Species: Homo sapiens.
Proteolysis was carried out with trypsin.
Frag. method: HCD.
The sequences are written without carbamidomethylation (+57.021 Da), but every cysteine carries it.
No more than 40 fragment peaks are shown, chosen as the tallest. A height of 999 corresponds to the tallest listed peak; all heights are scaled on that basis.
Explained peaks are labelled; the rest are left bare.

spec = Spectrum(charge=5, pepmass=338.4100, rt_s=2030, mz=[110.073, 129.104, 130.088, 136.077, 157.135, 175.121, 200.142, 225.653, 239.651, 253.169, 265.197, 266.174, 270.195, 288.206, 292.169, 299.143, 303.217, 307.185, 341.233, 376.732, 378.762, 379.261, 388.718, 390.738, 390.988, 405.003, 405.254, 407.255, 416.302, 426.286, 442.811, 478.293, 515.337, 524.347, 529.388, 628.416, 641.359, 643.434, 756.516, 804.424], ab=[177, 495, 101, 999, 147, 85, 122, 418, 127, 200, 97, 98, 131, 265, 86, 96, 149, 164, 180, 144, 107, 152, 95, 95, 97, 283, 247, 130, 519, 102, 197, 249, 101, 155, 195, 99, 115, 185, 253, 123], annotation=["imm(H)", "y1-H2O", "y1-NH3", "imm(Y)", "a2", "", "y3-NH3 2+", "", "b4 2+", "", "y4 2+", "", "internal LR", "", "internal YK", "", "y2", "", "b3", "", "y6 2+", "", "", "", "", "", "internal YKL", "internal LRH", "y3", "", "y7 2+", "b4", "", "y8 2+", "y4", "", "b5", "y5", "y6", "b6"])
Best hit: ALRHYYKLNIIRK
Match confidence: very strong
Chemical formula: C79H130N24O17
Monoisotopic mass: 1687.0046 Da
Mass error: +5.3 ppm
Backbone bonds with an ion: 9 of 12
Source protein: Transcription factor ETV6 (ETV6, P41212)
Species: Homo sapiens